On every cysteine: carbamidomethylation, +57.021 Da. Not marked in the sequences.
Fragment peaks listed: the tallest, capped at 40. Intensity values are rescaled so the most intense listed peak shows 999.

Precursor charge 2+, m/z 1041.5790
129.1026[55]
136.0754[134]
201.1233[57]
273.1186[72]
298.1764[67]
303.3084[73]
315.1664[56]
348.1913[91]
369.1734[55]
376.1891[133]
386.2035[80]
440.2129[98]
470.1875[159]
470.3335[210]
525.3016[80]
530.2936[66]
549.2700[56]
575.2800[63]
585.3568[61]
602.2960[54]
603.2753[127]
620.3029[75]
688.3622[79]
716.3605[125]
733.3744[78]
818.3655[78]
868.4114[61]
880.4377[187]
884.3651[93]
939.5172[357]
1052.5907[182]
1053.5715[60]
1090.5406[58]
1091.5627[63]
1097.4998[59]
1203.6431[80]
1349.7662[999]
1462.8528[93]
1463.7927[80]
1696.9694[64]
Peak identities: 470.3335 is y4, 585.3568 is y5 +D, 939.5172 is y8 +PEQ, 1052.5907 is y9 +L, 1349.7662 is y12 +PSI, 1462.8528 is y13 +L, 1696.9694 is y15 +AY, 273.1186 is b3 +ANS, 386.2035 is b4 +L, 620.3029 is b6 +AY, 129.1026 is y1-H2O, 369.1734 is b4-NH3, 440.2129 is b5-NH3, 602.2960 is b6-H2O, 603.2753 is b6-NH3, 716.3605 is b7-NH3, 201.1233 is internal SL, 298.1764 is internal LPS, 315.1664 is internal NSL, 348.1913 is internal LAY, 470.1875 is internal PEQD, 136.0754 is immonium Y
Suggested sequence: ANSLAYLPSILPEQDPLLK (90%)
Modifications: none
Molecular formula: C96H156N22O29
Share of listed intensity explained: 69%
Bonds covered: 8 of 18
Precursor neutral mass: 2081.143 Da
Residues the ladder does not order: A1-S3, A5-Y6, P8-I10, P12-Q14, P16-K19

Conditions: Proteolytic enzyme: trypsin. Acquired with HCD fragmentation.